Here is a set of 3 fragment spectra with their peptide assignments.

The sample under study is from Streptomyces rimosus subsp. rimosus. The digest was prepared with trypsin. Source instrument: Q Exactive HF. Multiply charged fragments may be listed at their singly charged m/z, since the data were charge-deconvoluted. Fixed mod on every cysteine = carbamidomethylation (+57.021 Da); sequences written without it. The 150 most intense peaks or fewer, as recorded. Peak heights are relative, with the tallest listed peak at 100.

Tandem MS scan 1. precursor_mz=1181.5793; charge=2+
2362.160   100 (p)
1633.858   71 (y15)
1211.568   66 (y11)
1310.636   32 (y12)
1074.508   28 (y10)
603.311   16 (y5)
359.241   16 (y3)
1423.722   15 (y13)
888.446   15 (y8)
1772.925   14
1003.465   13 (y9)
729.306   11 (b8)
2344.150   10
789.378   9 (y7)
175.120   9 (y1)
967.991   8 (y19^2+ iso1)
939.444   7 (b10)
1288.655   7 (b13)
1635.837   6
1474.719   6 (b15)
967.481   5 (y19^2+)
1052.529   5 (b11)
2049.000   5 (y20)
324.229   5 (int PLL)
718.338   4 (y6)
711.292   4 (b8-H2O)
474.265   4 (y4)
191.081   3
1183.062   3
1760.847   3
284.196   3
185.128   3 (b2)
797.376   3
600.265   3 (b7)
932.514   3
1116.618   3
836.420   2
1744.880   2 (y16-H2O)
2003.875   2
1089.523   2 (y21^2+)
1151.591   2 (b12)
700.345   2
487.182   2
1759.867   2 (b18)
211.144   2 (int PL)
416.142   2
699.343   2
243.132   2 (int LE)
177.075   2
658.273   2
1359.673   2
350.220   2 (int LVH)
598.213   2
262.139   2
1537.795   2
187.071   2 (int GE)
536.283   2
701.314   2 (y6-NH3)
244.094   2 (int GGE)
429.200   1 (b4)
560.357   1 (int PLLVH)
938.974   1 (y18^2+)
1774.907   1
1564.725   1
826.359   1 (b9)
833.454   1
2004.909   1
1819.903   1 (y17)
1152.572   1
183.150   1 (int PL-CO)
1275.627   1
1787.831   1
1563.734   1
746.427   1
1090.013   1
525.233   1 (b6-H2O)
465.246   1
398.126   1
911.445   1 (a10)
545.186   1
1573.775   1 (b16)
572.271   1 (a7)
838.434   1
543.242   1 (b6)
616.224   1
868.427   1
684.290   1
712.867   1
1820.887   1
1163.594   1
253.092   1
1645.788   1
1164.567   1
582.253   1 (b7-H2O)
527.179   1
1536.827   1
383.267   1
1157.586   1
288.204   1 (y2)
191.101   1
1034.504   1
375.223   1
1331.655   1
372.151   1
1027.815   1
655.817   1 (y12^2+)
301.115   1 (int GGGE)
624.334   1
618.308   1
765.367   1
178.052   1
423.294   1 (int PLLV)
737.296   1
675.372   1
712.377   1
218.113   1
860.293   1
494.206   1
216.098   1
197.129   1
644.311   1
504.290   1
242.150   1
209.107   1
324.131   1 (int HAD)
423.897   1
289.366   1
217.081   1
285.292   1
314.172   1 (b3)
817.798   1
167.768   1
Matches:
* ALEDGGGEPLLVHADVADEDALR, confident
Elemental formula: C100H160N28O38
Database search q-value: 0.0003
Species: Streptomyces rimosus

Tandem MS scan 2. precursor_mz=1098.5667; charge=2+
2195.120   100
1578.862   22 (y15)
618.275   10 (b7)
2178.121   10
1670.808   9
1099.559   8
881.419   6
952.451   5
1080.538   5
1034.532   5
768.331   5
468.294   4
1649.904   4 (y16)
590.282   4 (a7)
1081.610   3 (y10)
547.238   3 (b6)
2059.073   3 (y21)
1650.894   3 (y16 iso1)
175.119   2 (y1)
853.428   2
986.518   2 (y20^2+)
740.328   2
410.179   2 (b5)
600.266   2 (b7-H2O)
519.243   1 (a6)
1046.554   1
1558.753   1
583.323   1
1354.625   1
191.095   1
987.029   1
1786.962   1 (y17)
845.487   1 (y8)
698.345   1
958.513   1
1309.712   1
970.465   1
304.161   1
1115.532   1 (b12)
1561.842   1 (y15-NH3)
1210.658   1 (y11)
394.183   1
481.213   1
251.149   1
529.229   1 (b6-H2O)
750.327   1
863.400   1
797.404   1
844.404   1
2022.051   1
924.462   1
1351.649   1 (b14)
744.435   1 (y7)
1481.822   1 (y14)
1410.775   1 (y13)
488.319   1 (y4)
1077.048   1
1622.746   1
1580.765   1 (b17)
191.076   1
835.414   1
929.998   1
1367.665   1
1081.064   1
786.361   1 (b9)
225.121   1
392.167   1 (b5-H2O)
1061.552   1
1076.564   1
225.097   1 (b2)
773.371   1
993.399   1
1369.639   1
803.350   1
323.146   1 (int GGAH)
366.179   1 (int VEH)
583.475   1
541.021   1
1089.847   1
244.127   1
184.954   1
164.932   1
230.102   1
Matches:
* HSGGAHAPATVEHVTGAQSLIR, probable
Elemental formula: C93H150N32O30
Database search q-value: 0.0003
Species: Streptomyces rimosus

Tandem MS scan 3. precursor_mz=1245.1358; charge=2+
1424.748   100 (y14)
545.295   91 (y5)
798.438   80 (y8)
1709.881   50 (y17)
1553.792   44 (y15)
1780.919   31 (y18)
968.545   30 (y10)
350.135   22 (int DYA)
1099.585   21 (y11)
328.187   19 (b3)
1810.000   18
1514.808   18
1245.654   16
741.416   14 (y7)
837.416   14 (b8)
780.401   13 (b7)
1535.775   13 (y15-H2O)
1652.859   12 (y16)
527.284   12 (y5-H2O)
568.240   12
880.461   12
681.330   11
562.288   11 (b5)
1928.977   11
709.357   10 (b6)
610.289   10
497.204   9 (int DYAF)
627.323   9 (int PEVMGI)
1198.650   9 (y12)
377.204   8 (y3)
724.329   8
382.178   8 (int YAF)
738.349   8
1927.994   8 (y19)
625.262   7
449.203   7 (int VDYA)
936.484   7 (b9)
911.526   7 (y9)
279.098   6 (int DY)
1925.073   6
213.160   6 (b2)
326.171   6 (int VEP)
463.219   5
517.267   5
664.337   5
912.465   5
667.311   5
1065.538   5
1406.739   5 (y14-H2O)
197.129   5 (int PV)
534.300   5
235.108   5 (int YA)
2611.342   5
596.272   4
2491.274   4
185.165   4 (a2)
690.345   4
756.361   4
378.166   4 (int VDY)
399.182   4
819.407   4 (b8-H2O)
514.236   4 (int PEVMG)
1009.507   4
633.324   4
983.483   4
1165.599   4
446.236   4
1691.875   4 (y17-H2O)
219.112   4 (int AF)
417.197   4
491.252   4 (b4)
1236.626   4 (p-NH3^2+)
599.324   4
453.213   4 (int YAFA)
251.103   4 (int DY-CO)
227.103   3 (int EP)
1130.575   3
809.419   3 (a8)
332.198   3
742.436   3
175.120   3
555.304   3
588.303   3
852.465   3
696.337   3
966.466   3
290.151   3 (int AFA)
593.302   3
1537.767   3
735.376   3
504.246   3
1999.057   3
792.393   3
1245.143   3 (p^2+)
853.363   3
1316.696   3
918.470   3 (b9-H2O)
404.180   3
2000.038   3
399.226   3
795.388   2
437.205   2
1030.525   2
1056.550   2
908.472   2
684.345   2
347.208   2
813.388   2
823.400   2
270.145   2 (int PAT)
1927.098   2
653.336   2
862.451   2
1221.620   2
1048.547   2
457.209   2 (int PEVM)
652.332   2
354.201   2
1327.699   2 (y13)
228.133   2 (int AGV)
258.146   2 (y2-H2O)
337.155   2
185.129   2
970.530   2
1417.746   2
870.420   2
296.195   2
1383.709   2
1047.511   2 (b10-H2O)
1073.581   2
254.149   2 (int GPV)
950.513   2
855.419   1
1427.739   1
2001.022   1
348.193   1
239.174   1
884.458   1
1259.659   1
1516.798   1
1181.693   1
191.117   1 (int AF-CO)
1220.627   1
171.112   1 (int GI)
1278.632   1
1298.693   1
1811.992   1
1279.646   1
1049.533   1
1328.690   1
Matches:
* LVDYAFAGVEPEVMGIGPVPATEK, confident
Elemental formula: C114H177N25O35S
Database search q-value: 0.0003
Species: Streptomyces rimosus